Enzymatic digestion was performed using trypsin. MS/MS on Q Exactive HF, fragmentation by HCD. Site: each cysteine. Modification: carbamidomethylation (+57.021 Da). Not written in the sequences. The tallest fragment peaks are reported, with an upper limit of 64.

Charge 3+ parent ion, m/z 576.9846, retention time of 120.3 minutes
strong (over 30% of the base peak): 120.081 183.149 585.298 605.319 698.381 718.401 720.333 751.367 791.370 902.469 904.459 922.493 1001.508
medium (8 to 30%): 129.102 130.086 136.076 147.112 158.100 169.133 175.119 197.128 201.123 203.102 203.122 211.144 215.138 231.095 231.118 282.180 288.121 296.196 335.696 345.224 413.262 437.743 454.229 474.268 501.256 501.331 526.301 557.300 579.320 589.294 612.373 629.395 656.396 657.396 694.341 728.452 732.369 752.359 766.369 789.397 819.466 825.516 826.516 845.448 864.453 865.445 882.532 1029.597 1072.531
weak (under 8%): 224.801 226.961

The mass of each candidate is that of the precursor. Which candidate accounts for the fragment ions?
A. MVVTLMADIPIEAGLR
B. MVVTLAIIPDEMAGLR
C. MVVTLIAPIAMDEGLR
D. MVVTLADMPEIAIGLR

C, sequence MVVTLIAPIAMDEGLR.

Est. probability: 0.99
Annotation: 175.12 (y1), 345.22 (y3), 474.27 (y4), 589.29 (y5), 720.33 (y6), 791.37 (y7), 904.46 (y8), 1001.51 (y9), 501.26 (y9(2+)), 1072.53 (y10), 231.12 (b2), 657.40 (b6), 728.45 (b7), 526.30 (b5-H2O), 203.12 (a2), 282.18 (internal IAP)